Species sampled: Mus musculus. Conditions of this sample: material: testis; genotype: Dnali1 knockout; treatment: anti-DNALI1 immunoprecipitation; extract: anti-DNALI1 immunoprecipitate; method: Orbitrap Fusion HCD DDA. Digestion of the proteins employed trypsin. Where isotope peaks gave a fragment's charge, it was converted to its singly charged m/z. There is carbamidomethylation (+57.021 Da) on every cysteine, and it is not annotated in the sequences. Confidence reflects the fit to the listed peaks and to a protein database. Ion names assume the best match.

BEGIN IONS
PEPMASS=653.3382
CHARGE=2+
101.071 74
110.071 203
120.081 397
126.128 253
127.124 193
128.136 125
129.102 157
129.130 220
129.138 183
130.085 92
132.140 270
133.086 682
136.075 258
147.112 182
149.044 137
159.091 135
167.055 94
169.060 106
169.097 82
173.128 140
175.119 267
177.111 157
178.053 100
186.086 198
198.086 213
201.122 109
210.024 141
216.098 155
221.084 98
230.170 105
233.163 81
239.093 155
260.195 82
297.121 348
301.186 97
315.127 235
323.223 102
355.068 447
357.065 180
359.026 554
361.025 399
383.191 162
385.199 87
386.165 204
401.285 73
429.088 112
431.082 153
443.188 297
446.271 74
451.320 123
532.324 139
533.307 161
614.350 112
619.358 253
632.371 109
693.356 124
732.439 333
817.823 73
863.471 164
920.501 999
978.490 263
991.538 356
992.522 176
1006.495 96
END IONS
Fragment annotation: 175.119 -> y1 +R; 401.285 -> y3 +LL; 532.324 -> y4 +M; 619.358 -> y5 +S; 732.439 -> y6 +L; 863.471 -> y7 +M; 920.501 -> y8 +G; 991.538 -> y9 +A; 315.127 -> b3 +[+42.0106]-GSQ; 386.165 -> b4 +A; 443.188 -> b5 +G; 169.060 -> b2-H2O; 297.121 -> b3-H2O; 101.071 -> imm(Q)
Suggested sequence: [+42.0106]-GSQAGMLSMLLR, probability 0.50; [+42.0106]-GSQAGMLSMILR, probability 0.50
Mass alone cannot separate the I and L versions.